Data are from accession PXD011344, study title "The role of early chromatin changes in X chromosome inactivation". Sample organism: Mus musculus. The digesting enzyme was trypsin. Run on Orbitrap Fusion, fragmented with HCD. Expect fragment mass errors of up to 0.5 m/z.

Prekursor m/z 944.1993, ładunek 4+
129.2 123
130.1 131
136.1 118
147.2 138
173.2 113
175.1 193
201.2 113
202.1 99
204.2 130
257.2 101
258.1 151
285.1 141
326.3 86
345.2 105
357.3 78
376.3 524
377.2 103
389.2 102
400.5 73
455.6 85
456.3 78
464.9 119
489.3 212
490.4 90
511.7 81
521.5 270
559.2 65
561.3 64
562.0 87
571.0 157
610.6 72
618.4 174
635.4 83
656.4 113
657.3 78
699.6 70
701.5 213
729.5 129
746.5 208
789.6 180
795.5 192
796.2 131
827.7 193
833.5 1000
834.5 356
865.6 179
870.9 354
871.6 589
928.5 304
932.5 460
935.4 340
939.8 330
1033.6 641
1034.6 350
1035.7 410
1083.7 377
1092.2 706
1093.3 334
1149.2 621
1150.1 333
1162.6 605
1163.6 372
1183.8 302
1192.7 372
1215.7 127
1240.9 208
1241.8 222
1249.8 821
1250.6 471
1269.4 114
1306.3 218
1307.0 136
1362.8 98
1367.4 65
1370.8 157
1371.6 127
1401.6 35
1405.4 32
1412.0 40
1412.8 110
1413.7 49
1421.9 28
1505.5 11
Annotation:
y1+ +K	147.2
y3+ +TQ	376.3
y4+ +I	489.3
y5+ +E	618.4
y6+ +Q	746.5
y7+ +S	833.5
y8+ +V	932.5
y9+ +T	1033.6
y10+ +E	1162.6
y14++	796.2
b2+ +HF	285.1
b5+ +NQE	656.4
b6++ +G	357.3
b19++	1035.7
b20++ +L	1092.2
b21++ +N	1149.2
b22++ +S	1192.7
b23++ +N	1249.8
b24++ +L	1306.3
b25++ +E	1370.8
y1-H2O+	129.2
y1-NH3+	130.1
y2-NH3+	258.1
b26-H2O++	1412.0
a2+ or y2-H2O+	257.2
b12+ or b26-NH3++	1412.8
y3+ isotope	377.2
y4+ isotope	490.4
y7+ isotope	834.5
y9+ isotope	1034.6
y10+ isotope	1163.6
Rank 1: HFNQEGTQLVEESVGHCSSLNSNLETVSQEITQK isolated at M+1
Chance of being right: 85%
Not ruled out: other, 15%
Calculated monoisotopic mass: 3771.7646 Da; Organism: Mus musculus; Order taken from the database: H1-F2, N3-E5, T7-S19, T32-Q33